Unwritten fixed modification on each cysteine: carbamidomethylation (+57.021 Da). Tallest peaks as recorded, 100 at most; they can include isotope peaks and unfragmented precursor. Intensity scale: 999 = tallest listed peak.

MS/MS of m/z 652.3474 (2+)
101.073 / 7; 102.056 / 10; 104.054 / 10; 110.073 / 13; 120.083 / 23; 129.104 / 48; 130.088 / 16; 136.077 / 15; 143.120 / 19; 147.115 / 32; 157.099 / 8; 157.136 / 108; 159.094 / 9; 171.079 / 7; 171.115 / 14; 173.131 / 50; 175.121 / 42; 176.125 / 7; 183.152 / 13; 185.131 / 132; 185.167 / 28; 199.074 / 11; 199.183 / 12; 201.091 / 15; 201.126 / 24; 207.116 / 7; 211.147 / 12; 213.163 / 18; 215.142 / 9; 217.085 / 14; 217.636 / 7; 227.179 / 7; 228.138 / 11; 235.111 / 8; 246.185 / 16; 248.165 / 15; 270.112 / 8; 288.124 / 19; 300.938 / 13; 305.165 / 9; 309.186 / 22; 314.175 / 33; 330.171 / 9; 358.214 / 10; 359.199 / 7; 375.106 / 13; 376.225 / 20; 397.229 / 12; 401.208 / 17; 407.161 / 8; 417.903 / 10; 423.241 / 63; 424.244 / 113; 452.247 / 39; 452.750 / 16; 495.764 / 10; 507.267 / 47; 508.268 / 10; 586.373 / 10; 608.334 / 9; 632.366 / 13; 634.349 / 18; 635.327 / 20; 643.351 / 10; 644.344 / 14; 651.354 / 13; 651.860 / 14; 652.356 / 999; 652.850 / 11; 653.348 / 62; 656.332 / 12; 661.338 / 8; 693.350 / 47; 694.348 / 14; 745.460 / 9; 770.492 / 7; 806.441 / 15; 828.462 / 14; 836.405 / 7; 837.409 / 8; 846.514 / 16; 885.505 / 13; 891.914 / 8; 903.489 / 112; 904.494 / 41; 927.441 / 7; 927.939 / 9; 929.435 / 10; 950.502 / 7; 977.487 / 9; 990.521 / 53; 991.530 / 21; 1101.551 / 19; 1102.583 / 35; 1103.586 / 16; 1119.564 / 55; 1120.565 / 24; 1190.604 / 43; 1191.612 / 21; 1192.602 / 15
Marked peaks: 147.115 [y1], 248.165 [y2], 376.225 [y3], 507.267 [y4], 693.350 [y5], 806.441 [y6], 903.489 [y7], 452.247 [y7(2+)], 990.521 [y8], 495.764 [y8(2+)], 1119.564 [y9], 1190.604 [y10], 185.131 [b2], 314.175 [b3], 401.208 [b4], 129.104 [y1-H2O], 130.088 [y1-NH3], 358.214 [y3-H2O], 359.199 [y3-NH3], 1101.551 [y9-H2O], 157.136 [a2], 183.152 [int PL-CO], 199.074 [int ES-H2O], 201.091 [int AE], 211.147 [int PL], 217.085 [int ES], 270.112 [int AES-H2O], 288.124 [int AES], 397.229 [int PLW], 656.332 [int PLWMQ], 101.073 [immonium Q], 102.056 [immonium E], 104.054 [immonium M], 159.094 [immonium W], 452.750 [y7(2+) isotope], 508.268 [y4 isotope], 694.348 [y5 isotope], 904.494 [y7 isotope], 991.530 [y8 isotope], 1120.565 [y9 isotope], 1191.612 [y10 isotope]
Likeliest peptide: IAESPLWMQTK (prob. 0.99)
Mods: none; Precursor error: +12.3 ppm; Matched intensity: 37%; Cleavages seen: 10 of 10; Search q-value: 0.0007; From protein: Phenylalanine--tRNA ligase beta subunit (pheT, A0AAW8RFV6); Organism: Carnobacterium divergens; Measured neutral mass: 1302.680 Da

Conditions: Conditions of this sample: material: bacterial cells; medium: meat simulation medium; time: exponential growth phase. The enzyme used for digestion was trypsin. The instrument in this experiment was Q Exactive HF-X; ions were fragmented by HCD.